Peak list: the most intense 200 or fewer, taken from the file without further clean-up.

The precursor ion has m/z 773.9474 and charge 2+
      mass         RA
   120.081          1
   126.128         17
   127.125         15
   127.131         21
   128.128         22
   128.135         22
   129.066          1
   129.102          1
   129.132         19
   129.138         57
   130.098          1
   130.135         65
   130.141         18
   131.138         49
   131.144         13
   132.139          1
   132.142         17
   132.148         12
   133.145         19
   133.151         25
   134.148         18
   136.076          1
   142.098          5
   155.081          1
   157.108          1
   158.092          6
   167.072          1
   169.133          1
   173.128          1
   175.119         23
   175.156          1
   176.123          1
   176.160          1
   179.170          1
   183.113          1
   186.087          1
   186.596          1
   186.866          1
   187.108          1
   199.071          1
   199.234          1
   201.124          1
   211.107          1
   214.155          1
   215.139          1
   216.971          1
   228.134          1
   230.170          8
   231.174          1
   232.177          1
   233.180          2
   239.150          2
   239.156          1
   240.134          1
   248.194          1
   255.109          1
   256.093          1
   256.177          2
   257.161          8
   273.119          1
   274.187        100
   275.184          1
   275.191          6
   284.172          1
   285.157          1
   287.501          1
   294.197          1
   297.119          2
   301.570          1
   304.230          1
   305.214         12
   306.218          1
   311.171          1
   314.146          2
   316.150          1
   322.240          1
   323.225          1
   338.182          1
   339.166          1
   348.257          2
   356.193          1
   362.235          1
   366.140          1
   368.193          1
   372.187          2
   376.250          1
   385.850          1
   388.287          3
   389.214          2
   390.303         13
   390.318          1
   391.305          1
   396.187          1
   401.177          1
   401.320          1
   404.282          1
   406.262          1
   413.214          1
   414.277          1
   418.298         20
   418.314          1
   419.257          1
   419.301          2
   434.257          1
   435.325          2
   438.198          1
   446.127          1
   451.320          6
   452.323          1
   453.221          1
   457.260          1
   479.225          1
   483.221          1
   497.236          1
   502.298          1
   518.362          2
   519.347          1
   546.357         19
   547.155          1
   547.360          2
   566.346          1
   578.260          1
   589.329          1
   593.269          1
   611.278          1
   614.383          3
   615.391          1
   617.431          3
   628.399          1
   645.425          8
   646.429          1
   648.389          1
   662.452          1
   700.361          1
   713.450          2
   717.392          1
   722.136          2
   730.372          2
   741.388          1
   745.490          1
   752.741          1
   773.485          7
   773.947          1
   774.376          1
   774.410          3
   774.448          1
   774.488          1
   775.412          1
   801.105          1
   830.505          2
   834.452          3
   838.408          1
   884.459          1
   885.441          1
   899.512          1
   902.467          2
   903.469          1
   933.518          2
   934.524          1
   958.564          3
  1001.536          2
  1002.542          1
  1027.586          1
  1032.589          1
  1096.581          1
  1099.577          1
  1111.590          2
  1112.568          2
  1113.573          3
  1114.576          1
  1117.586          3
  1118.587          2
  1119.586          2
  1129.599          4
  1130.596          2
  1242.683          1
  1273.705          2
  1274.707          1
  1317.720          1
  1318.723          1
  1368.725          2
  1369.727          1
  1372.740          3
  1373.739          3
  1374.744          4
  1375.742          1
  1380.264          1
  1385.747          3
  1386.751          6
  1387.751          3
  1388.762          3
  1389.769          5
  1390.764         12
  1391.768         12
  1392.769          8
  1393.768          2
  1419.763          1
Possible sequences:
1) (tmtpro)-LQVQGQSIDVR | 0.99
Modifications: a TMTpro tag on the N-terminus | Share of listed intensity explained: 77% | Backbone bonds with an ion: 9 of 10 | Observed mass: 1545.880 Da
Ion assignments:
mz,ion
126.128,reporter ion
127.125,reporter ion
127.131,reporter ion
128.128,reporter ion
128.135,reporter ion
129.132,reporter ion
129.138,reporter ion
130.135,reporter ion
130.141,reporter ion
131.138,reporter ion
131.144,reporter ion
132.139,reporter ion
132.142,reporter ion
132.148,reporter ion
133.145,reporter ion
133.151,reporter ion
134.148,reporter ion
157.108,y1-H2O+
158.092,y1-NH3+
173.128,internal SI-CO
175.119,y1+
176.123,y1+ iso1
183.113,internal SI-H2O
186.087,internal QG
201.124,internal SI
228.134,internal QV
255.109,internal GQS-H2O
256.177,y2-H2O+
257.161,y2-NH3+
273.119,internal GQS
274.187,y2+
275.191,y2+ iso1
285.157,internal VQG
305.214,tag ion
306.218,tag ion iso1
314.146,internal QGQ
316.150,internal SID
356.193,internal QVQ
372.187,y3-NH3+
389.214,y3+
390.303,a1+
391.305,a1+ iso1
401.177,internal QGQS
413.214,internal QVQG
418.298,b1+
419.301,b1+ iso1
502.298,y4+
518.362,a2+
546.357,b2+
547.360,b2+ iso1
589.329,y5+
617.431,a3+
628.399,b3-NH3+
645.425,b3+
646.429,b3+ iso1
700.361,y6-NH3+
717.392,y6+
773.947,parent++
774.448,parent++ iso1
830.505,b5+
884.459,y8-H2O+
885.441,y8-NH3+
902.467,y8+
903.469,y8+ iso1
958.564,b6+
1001.536,y9+
1002.542,y9+ iso1
1027.586,b7-H2O+
1111.590,y10-H2O+
1112.568,y10-NH3+
1129.599,y10+
1130.596,y10+ iso1
1273.705,b9+
1274.707,b9+ iso1

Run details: The sample originates from Rattus norvegicus. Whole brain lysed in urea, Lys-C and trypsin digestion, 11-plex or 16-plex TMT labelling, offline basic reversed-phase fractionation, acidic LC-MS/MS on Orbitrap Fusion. Sample details: material: whole brain. Protein cleavage by trypsin. Measured on Orbitrap Fusion (HCD).